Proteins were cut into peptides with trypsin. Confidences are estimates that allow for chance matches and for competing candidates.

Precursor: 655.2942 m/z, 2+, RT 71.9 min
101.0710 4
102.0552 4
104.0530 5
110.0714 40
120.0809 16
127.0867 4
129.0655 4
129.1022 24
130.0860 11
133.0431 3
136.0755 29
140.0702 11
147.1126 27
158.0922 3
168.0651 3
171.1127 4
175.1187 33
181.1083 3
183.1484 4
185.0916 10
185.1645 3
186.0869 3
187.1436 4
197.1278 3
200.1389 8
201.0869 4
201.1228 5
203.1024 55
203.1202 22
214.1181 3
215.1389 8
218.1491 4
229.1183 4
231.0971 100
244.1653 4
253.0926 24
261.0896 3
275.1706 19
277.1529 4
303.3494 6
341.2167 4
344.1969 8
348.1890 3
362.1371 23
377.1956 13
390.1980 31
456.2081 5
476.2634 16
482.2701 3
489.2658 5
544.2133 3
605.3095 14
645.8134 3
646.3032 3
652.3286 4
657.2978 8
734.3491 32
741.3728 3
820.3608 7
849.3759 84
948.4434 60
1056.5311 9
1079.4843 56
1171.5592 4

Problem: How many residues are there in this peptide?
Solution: Peptide length = 11 residues.

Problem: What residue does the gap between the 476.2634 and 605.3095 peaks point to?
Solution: The gap comes to 129.0461. The residue that fits is glutamate (E), residue mass 129.0426.

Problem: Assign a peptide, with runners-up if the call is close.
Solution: {"TEMVDEEVAMR": "99%"}

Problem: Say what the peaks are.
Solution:
102.0552 imm E
104.0530 imm M
158.0922 y1-NH3
171.1127 int VA
175.1187 y1
201.1228 int EV-CO
203.1024 a2
229.1183 int EV
231.0971 b2
261.0896 int EM
362.1371 b3
377.1956 y3
476.2634 y4
605.3095 y5
734.3491 y6
849.3759 y7
948.4434 y8
1079.4843 y9

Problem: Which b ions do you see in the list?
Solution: b2 and b3.